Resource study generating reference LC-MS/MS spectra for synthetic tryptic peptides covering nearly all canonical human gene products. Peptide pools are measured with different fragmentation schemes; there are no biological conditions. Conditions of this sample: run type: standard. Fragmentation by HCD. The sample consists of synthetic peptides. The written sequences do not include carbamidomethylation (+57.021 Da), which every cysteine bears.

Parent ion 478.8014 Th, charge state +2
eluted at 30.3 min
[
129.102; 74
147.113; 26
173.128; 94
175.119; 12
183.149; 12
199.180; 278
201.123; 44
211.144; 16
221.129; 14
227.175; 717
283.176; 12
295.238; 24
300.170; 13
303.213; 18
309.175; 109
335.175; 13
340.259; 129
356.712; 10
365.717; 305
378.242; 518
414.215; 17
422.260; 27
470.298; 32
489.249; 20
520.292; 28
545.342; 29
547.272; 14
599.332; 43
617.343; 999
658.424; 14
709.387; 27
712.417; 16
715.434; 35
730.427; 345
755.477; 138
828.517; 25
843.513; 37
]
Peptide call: LLLPGKMGK - 99%
Formula: C44H81N11O10S
Calculated monoisotopic mass: 955.5889 Da
Precursor error: -0.6 ppm
Cleavages seen: 6 of 8
Measured neutral mass: 955.588 Da
Order not fixed by the main ion series: G5-K6, M7-G8
Explained peaks:
y1-H2O	129.102
y1	147.113
int. LP-CO	183.149
a2	199.180
int. LP	211.144
b2	227.175
int. PGK	283.176
y6++	309.175
y3	335.175
b3	340.259
y7++	365.717
int. PGKM	414.215
y8++	422.260
y5	520.292
y6	617.343
y7	730.427
y8	843.513